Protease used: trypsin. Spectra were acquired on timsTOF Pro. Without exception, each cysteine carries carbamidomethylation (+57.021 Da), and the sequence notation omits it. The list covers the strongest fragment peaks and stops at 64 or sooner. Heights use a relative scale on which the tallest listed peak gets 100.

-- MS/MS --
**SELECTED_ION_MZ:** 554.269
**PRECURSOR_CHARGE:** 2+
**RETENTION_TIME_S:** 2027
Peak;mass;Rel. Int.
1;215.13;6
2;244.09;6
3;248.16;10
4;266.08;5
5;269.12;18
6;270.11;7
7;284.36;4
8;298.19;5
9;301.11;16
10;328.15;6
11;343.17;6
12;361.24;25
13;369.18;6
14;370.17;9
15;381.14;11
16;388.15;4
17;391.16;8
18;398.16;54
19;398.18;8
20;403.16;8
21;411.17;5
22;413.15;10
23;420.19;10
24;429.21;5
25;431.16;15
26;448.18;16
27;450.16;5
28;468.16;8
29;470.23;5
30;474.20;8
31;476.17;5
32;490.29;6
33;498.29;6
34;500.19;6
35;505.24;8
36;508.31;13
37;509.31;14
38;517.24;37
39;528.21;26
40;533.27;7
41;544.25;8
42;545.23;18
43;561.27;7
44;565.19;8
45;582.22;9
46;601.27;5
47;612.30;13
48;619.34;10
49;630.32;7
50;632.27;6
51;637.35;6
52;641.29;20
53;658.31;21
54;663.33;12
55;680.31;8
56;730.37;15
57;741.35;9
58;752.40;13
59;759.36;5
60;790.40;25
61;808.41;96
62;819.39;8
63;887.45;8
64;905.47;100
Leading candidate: DSPGNEFLTK (high)
Chemical formula: C48H74N12O18
Monoisotopic mass: 1106.5244 Da
Share of listed intensity explained: 52%
Bonds covered: 6 of 9
Observed mass: 1106.523 Da
Order not shown by the fragments: D1-S2, G4-N5, T9-K10
Peak assignments:
248.16: y(2)
269.12: int(PGN)
301.11: int(GNE)
361.24: y(3)
398.16: int(PGNE)
448.18: int(GNEF)
490.29: y(4)-18
508.31: y(4)
545.23: int(PGNEF)
582.22: b(6)-18
619.34: y(5)-18
637.35: y(5)
658.31: int(PGNEFL)
790.40: y(7)-18
808.41: y(7)
887.45: y(8)-18
905.47: y(8)